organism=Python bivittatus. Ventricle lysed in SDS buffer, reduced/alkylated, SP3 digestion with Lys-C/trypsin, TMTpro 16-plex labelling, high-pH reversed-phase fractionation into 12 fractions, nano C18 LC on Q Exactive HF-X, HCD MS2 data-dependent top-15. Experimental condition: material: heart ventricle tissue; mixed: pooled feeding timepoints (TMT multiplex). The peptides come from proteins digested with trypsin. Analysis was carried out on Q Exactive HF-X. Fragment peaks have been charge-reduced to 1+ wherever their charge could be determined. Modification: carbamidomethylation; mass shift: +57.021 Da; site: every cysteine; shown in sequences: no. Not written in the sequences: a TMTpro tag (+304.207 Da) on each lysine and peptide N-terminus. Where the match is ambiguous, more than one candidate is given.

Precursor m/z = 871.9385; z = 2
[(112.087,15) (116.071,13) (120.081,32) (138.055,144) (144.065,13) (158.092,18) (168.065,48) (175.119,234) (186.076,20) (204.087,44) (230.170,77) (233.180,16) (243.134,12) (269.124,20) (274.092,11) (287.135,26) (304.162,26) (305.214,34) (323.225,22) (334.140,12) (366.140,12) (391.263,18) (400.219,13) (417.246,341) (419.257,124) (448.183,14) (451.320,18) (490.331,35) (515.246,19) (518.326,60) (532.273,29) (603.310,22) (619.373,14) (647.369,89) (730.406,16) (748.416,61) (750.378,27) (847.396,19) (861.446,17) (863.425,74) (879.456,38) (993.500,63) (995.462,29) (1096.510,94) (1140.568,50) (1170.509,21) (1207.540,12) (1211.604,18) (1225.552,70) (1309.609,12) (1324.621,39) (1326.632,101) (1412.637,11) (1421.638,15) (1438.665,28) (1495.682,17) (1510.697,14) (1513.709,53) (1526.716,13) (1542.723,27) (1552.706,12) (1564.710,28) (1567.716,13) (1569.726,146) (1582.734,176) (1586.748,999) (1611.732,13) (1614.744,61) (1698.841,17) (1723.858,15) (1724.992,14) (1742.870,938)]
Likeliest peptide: NVETMNFADIER [99%]
Formula: C68[13C]7H120N18[15N]2O25S | Matched intensity: 57% | Backbone bonds with an ion: 11 of 11 | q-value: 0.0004 | Organism: Python bivittatus | Observed mass: 1741.862 Da
Ion assignments: 1742.870 [p] | 417.246 [y3] | 175.119 [y1] | 419.257 [b1] | 1326.632 [b9] | 1096.510 [y9] | 647.369 [b3] | 863.425 [p-NH3²⁺] | 1225.552 [y10] | 993.500 [b6] | 748.416 [b4] | 518.326 [b2] | 1140.568 [b7] | 1324.621 [y11] | 879.456 [b5] | 490.331 [a2] | 305.214 [intact tag] | 120.081 [F immonium] | 995.462 [y8] | 532.273 [y4] | 750.378 [y6] | 304.162 [y2] | 287.135 [y2-NH3] | 603.310 [y5] | 847.396 [y7-NH3] | 515.246 [y4-NH3] | 391.263 [a1] | 158.092 [y1-NH3] | 1211.604 [b8] | 861.446 [b5-H2O] | 730.406 [b4-H2O] | 112.087 [R-NH3 immonium] | 619.373 [a3] | 448.183 [internal-NFAD] | 400.219 [y3-NH3] | 334.140 [internal-FAD] | 1309.609 [b9-NH3] | 1207.540 [y10-H2O]